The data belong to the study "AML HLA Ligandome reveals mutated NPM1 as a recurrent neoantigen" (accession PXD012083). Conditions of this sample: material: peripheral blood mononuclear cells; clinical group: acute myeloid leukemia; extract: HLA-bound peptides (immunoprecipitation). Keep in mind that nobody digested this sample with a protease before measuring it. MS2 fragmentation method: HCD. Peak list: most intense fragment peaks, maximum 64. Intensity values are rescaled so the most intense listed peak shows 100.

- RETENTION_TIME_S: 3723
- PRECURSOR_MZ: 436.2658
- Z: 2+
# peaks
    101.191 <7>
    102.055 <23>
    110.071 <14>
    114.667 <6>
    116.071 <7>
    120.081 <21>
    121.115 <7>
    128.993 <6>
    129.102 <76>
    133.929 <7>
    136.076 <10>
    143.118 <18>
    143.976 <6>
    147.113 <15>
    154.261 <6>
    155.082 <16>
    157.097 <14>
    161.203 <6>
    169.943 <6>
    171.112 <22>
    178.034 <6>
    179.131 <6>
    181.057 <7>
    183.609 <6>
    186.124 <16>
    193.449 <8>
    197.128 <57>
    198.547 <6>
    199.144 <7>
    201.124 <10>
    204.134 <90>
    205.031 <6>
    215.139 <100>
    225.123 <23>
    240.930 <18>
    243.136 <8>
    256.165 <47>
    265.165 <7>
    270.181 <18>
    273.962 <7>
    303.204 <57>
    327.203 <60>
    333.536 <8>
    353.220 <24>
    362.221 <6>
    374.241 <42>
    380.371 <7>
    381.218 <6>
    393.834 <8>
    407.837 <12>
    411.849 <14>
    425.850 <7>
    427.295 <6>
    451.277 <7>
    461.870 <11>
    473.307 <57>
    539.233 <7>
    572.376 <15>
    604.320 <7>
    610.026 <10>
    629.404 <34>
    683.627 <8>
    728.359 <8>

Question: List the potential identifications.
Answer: ELGVVAVGK
Confidence: 0.99
Not ruled out: none

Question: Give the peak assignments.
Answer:
a1: 102.055
y1-H2O: 129.102
int. LG-CO: 143.118
y1: 147.113
int. GV: 157.097
int. LG: 171.112
y2-H2O: 186.124
int. VV: 199.144
y2: 204.134
a2: 215.139
b2-H2O: 225.123
b2: 243.136
int. GVV: 256.165
int. LGV: 270.181
y3: 303.204
int. GVVA: 327.203
y4: 374.241
b4-H2O: 381.218
y5: 473.307
y6: 572.376
y7: 629.404

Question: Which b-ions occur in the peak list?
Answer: b2.